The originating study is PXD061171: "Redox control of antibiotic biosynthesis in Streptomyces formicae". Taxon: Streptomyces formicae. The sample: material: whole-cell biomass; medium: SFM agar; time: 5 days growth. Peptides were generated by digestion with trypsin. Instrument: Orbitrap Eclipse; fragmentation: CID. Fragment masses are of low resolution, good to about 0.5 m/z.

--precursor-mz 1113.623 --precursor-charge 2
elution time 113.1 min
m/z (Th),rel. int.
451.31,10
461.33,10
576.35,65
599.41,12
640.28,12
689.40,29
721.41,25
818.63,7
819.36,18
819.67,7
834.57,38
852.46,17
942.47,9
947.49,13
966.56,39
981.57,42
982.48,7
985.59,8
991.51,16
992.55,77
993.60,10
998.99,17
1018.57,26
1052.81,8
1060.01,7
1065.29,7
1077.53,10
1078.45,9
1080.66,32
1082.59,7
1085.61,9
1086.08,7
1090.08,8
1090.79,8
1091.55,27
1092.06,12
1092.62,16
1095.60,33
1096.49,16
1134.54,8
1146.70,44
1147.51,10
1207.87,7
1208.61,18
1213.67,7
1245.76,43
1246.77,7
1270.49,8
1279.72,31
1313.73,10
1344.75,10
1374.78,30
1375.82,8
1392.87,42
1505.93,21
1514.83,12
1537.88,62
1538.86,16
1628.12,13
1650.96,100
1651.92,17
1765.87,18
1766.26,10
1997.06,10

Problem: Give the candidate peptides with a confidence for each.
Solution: [+304.2071]-GVDIYEVQAILTQFVAR
Conf.: very strong, 99%
Lower-ranked matches: nothing close

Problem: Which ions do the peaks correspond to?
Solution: 721.41 y6 | 834.57 y7 | 947.49 y8 | 1018.57 y9 | 1146.70 y10 | 1245.76 y11 | 1374.78 y12 | 1537.88 y13 | 1650.96 y14 | 1765.87 y15 | 461.33 b2 | 576.35 b3 | 689.40 b4 | 852.46 b5 | 981.57 b6 | 1080.66 b7 | 1208.61 b8 | 1279.72 b9 | 1392.87 b10 | 1505.93 b11 | 982.48 b6 isotope | 1147.51 y10 isotope | 1246.77 y11 isotope | 1538.86 y13 isotope | 1651.92 y14 isotope

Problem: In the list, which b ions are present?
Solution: b2, b3, b4, b5, b6, b7, b8, b9, b10 and b11.

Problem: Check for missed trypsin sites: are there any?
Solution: None present.